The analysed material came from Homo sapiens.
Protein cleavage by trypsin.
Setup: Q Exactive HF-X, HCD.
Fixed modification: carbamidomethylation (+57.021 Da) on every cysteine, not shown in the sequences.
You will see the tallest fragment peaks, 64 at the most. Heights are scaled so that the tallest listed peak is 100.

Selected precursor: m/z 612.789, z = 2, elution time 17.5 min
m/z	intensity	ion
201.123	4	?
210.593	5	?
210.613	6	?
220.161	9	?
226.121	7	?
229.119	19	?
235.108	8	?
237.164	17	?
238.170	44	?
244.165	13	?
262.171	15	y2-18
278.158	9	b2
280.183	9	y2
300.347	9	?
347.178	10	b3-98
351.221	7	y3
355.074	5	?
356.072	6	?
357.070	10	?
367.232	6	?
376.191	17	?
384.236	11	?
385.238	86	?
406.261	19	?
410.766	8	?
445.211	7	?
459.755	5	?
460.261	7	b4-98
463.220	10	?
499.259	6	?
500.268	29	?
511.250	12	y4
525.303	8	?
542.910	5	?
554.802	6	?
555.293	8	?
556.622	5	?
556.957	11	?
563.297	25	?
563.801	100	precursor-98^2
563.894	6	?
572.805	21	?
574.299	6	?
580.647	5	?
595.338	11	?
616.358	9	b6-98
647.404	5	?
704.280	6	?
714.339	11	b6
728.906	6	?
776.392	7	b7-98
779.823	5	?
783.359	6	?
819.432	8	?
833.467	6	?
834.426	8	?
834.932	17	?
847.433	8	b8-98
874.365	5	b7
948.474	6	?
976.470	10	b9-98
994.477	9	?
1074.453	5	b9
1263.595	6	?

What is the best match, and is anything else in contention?
R(+6.02)DS(+79.97)IGVCAEK(+4.03) [99%]